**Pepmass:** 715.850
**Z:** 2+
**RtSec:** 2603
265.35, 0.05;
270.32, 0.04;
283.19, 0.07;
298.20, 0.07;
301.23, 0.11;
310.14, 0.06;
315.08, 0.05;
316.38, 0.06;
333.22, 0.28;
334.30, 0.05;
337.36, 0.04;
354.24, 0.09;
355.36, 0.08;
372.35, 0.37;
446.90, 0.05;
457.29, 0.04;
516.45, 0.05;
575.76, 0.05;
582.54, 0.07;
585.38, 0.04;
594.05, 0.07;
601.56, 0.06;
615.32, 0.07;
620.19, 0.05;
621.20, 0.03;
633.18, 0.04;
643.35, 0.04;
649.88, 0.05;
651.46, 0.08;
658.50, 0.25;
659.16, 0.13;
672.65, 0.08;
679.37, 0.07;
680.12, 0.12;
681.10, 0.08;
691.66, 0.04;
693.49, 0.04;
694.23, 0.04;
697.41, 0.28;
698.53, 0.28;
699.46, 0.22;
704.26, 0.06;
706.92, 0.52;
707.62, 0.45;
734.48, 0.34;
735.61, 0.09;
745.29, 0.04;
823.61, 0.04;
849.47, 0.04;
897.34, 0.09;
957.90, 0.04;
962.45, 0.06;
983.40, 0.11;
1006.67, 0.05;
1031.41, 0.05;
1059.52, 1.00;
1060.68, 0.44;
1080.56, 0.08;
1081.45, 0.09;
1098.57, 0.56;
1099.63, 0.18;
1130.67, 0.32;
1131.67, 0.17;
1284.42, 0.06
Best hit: N(+0.98)GKAPLDNATDWK
How sure: 95%
Could also be: none found
Chemical formula: C62H95N17O22 | Calculated monoisotopic mass: 1429.6838 Da | Share of listed intensity explained: 63% | Organism: Butyrivibrio fibrisolvens
Peaks accounted for: y2 (333.22), y6 (734.48), y7 (849.47), y8 (962.45), y9 (1059.52), y10 (1130.67), y12++ (658.50), b3 (301.23), b4 (372.35), b7 (697.41), b10 (983.40), b11 (1098.57), b3-H2O (283.19), b4-H2O (354.24), b7-H2O (679.37), b11-H2O (1080.56), b11-NH3 (1081.45), precursor-H2O++ (706.92), y6 isotope (735.61), y9 isotope (1060.68), b11 isotope (1099.63), y10 isotope (1131.67)

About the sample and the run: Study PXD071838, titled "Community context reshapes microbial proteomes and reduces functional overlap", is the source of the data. Peptides were generated by digestion with trypsin. For these spectra the fragmentation method was CID. MS2 resolution: low (0.5 m/z tolerance).